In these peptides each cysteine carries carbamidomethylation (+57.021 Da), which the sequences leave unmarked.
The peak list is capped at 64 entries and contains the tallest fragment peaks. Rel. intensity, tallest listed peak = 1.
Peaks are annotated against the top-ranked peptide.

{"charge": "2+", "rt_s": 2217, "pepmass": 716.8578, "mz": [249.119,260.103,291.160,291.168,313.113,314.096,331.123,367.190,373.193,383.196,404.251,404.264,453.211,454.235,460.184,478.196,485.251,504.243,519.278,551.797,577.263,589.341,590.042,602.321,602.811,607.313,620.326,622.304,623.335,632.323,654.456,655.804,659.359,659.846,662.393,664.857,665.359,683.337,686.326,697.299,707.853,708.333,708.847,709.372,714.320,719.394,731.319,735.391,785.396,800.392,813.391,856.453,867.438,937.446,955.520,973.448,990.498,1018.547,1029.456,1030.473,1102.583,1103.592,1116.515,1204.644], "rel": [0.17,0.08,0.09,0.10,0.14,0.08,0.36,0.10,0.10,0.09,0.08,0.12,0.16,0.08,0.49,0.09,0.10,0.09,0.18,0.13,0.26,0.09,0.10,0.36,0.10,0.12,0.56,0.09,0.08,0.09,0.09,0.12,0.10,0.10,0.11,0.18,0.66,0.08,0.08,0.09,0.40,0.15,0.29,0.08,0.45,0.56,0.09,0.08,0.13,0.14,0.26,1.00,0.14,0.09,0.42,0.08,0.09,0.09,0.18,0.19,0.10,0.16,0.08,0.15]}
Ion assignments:
y3 +SGK: 291.168
y4 +L: 404.251
y5 +D: 519.278
y6 +T: 620.326
y7 +V: 719.394
y8 +H: 856.453
y9 +V: 955.520
y10 +F: 1102.583
y10^2: 551.797
y11^2 +T: 602.321
b3 +NDT: 331.123
b4 +F: 478.196
b5 +V: 577.263
b6 +H: 714.320
b7 +V: 813.391
b9 +TD: 1029.456
b3-H2O: 313.113
b3-NH3: 314.096
b4-H2O: 460.184
b6-NH3: 697.299
a6: 686.326
a7: 785.396
precursor-H2O^2: 707.853
int HVTD: 453.211
int TFVH: 485.251
Peptide call: NDTFVHVTDLSGK
Posterior probability: 0.99
Chemical formula: C62H97N17O22
Calculated mass: 1431.6994 Da
Mass error: +1.1 ppm
Matched intensity: 58%
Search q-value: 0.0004
Peptide ends: one end was not made by the enzyme
Stretches of unproven order: N1-D2, S11-K13

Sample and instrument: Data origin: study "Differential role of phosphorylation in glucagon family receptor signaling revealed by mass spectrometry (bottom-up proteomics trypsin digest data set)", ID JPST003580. Origin (species): Homo sapiens. Recorded for this sample: strain: FreeStyle 293-F; material: cells; treatment: glucagon (1-29); dose: 1 µM; time: 10 min. The digesting enzyme was trypsin.